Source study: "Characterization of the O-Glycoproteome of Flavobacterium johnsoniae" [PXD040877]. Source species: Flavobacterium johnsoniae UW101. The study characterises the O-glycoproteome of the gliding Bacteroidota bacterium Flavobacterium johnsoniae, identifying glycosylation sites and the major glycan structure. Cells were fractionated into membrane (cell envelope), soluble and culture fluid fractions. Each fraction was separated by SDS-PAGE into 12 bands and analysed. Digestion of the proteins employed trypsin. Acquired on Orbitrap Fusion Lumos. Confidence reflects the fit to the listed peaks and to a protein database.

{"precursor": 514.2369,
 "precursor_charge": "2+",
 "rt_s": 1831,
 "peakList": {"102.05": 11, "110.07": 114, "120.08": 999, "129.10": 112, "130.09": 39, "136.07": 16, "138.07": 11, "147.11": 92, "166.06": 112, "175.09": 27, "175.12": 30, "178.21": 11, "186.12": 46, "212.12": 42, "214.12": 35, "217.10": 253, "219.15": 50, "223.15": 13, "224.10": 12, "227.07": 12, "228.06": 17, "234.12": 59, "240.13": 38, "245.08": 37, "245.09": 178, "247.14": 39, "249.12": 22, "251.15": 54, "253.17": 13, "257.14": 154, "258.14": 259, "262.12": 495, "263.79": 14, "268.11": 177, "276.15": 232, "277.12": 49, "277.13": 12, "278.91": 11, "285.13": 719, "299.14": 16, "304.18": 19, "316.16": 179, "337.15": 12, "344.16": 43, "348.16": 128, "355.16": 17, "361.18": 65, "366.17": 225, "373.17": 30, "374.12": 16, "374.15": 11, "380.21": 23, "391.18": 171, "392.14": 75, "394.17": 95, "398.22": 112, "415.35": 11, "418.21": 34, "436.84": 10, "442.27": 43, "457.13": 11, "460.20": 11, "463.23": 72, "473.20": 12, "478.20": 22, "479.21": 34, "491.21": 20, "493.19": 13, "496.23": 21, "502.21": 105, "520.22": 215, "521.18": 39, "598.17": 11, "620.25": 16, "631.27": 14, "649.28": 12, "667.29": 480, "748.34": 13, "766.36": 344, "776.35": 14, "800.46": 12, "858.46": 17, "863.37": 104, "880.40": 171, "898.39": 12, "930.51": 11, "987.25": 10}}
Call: FNVFEDEK
Confidence: 99%
Molecular formula: C47H66N10O16
Calculated monoisotopic mass: 1026.4658 Da
Precursor mass error: -6.4 ppm
Explained intensity: 60%
Backbone bonds with an ion: 7 of 7
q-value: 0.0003
Organism: Flavobacterium johnsoniae
Neutral mass: 1026.459 Da
What each peak is: y1+ (147.11); y2+ (276.15); y3+ (391.18); y4+ (520.22); y5+ (667.29); y6+ (766.36); y7+ (880.40); b2+ (262.12); b3+ (361.18); y1-H2O+ (129.10); y1-NH3+ (130.09); y2-H2O+ (258.14); y3-H2O+ (373.17); y3-NH3+ (374.15); y4-H2O+ (502.21); y5-H2O+ (649.28); y6-H2O+ (748.34); y7-NH3+ (863.37); b2-NH3+ (245.09); b3-NH3+ (344.16); a2+ (234.12); int(NV-CO) (186.12); int(NV) (214.12); int(VF-CO) (219.15); int(ED-H2O) (227.07); int(ED) (245.08); int(VF) (247.14); int(FE-CO) (249.12); int(FE) (277.12); int(EDE) (374.12); int(FED) (392.14); int(VFED) (491.21); int(FEDE) (521.18); imm(E) (102.05); imm(F) (120.08)